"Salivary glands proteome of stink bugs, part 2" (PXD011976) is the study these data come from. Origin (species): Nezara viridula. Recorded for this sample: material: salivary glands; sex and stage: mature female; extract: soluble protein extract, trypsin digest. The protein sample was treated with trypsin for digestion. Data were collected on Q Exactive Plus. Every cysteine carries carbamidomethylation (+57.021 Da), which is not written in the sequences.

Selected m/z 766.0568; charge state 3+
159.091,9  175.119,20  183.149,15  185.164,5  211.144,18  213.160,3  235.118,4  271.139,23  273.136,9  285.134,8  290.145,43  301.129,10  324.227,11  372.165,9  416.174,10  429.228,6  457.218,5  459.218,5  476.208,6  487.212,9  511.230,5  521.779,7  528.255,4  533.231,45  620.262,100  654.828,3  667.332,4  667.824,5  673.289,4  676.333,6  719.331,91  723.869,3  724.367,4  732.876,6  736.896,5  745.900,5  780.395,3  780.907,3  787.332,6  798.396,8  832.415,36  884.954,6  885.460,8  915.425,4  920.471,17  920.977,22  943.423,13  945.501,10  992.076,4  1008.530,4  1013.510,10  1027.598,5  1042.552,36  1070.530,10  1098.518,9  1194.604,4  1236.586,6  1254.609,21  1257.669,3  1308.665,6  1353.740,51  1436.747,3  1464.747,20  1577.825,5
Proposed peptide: GVNWAMFHPTLPLIVSGADDR (prob. 99%)
Calculated mass: 2295.1470 Da | Precursor mass error: +0.7 ppm | Intensity explained: 92% | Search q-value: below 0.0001 | Protein: Coatomer subunit alpha (NEZAVI_LOCUS3146, A0A9P0H3A2) | Position in protein: 209-229 | Species: Nezara viridula | Observed mass: 2295.149 Da
Peaks accounted for: imm(W) = 159.091; y1 = 175.119; int LP-CO = 183.149; int IV-CO = 185.164; int LP = 211.144; int IV = 213.160; int HP = 235.118; b3 = 271.139; int NW-CO = 273.136; int FH = 285.134; y2 = 290.145; int NW = 301.129; int LPL = 324.227; int NWA = 372.165; int MFH = 416.174; b4 = 457.218; y4 = 476.208; int AMFH = 487.212; b5-NH3 = 511.230; y10++ = 521.779; b5 = 528.255; y5 = 533.231; y6 = 620.262; b12-H2O++ = 667.332; b12-NH3++ = 667.824; b12++ = 676.333; y7 = 719.331; b13-H2O++ = 723.869; b13-NH3++ = 724.367; b13++ = 732.876; y14-H2O++ = 736.896; y14++ = 745.900; b14-NH3++ = 780.907; y8 = 832.415; y16++ = 884.954; y16++ isotope = 885.460; a8 = 915.425; y17++ = 920.471; y17++ isotope = 920.977; b8 = 943.423; y9 = 945.501; y18++ = 1013.510; y10 = 1042.552; y19++ = 1070.530; b11-H2O = 1236.586; b11 = 1254.609; y13 = 1353.740; a13 = 1436.747; b13 = 1464.747; b14 = 1577.825